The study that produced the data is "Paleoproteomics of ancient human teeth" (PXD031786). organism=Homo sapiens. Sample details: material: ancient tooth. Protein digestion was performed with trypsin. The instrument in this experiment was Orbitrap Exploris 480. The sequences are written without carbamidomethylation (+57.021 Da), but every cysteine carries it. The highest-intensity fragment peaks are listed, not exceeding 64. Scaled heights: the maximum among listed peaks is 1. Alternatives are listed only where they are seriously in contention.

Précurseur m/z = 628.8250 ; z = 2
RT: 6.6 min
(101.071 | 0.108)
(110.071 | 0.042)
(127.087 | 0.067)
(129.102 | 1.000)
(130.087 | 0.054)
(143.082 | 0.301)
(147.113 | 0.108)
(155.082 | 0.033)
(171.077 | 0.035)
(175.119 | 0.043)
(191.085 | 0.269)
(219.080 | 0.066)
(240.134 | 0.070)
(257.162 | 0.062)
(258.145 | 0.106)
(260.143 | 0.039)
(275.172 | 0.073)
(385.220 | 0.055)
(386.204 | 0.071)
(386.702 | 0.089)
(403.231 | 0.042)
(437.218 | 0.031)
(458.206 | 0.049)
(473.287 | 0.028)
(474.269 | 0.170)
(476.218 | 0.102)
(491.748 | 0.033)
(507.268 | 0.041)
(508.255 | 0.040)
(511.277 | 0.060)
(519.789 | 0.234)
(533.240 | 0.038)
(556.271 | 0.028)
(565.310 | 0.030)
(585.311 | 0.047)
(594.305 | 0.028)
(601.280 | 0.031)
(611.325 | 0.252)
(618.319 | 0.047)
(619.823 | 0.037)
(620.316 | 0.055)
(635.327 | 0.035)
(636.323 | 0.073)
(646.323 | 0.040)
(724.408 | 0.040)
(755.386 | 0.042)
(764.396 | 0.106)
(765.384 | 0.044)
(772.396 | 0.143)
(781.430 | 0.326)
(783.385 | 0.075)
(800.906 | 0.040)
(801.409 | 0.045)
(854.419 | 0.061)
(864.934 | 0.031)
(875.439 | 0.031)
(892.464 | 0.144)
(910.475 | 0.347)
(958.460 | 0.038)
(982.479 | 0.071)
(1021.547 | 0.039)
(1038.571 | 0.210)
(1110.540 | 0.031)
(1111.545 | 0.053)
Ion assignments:
101.071: imm(Q)
110.071: imm(H)
129.102: y1-H2O
130.087: y1-NH3
147.113: y1
191.085: a2
219.080: b2
257.162: y2-H2O
258.145: y2-NH3
260.143: MK internal
275.172: y2
385.220: y3-H2O
386.204: y3-NH3
403.231: y3
437.218: EGIH internal
458.206: b4-H2O
474.269: y4
476.218: b4
491.748: b9^2
511.277: y9-NH3^2
519.789: y9^2
533.240: b5
585.311: y10^2
594.305: y5-NH3
611.325: y5
619.823: parent-H2O^2
620.316: parent-NH3^2
646.323: b6
724.408: y6
755.386: a7
781.430: y7
783.385: b7
854.419: b8
892.464: y8-H2O
910.475: y8
982.479: b9
1021.547: y9-NH3
1038.571: y9
1110.540: b10
Potential peptides:
- SMKEGIHAQQK | 99%
PTMs: none | Chemical formula: C52H89N17O17S | Calculated monoisotopic mass: 1255.6343 Da | Intensity explained: 75% | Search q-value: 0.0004 | Protein: Alpha-S1-casein (CSN1S1, P02662) | Location: 137-147 | Observed mass: 1255.635 Da | Peptide ends: one end was not made by the enzyme